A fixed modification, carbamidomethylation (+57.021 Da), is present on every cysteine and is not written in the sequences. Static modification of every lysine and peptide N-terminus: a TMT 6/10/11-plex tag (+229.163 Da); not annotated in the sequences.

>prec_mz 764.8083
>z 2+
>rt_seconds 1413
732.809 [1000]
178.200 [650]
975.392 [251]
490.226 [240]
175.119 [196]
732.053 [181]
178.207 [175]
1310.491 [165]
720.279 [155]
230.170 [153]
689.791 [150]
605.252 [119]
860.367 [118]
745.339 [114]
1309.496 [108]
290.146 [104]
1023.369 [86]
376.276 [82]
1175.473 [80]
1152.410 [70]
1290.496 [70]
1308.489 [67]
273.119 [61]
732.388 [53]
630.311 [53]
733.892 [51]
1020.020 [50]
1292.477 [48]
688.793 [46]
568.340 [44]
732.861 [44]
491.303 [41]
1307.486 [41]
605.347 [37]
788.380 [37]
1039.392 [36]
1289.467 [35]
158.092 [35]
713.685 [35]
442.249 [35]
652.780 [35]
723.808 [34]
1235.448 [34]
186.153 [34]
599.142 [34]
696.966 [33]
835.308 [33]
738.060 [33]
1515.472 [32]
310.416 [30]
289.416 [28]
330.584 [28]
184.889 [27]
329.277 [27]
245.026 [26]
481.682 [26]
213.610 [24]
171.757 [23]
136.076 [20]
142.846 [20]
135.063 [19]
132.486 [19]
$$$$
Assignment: M(+15.99)EGMDDDAEDR
ID confidence: 99%
Chemical formula: C55[13C]4H94N15[15N]O27S2 | Theoretical neutral mass: 1527.6020 Da | Matched intensity: 52% | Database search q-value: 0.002 | Protein match: Tight junction protein 2 (Tjp2, Q9Z0U1) | Location: 872-882 | Species: Mus musculus | Precursor neutral mass: 1527.602 Da
Annotated peaks:
y1-17 158.09
y1 175.12
cleaved tag 230.17
y2-17 273.12
y2 290.15
b2-64 442.25
y4 490.23
y5 605.25
b4-64 630.31
y6 720.28
p-64^2+ 732.81
b5-64 745.34
y7 835.31
b6-64 860.37
b7-64 975.39
y9 1023.37
b7 1039.39
y10 1152.41
b9-64 1175.47
b10-64 1290.50

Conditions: The specimen is from Mus musculus. Conditions of this sample: run type: fraction series; material: liver; genotype: Hlcs floxed; time: 24 h fasted; tmt mix: eGFP-injected control and iCre-injected Hlcs liver knockout; fraction: 5. Enzymatic digestion was performed using trypsin. For these measurements the instrument was Orbitrap Fusion Lumos and fragmentation was done by HCD.